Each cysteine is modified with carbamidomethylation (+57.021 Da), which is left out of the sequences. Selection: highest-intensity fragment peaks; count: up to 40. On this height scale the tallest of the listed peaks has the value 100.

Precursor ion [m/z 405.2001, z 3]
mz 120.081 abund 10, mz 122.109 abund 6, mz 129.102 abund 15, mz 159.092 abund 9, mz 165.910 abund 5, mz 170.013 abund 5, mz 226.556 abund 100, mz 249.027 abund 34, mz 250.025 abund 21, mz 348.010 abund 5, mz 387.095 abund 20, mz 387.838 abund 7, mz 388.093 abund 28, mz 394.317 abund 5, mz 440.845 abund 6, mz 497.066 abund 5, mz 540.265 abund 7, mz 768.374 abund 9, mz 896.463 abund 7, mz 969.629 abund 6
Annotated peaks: 540.265 is y4; 768.374 is y6 +LD; 896.463 is y7 +K; 120.081 is F immonium; 159.092 is W immonium
Top candidate: MWKLDSFMR
Estimated confidence: fairly confident, 90%
Mods: none
Calculated monoisotopic mass: 1212.5784 Da
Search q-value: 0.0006
Precursor neutral mass: 1212.578 Da

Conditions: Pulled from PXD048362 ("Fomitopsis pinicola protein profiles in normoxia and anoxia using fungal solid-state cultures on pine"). In terms of species, the sample is from Fomitopsis pinicola. Digested with trypsin. MS used: Orbitrap Exploris 480.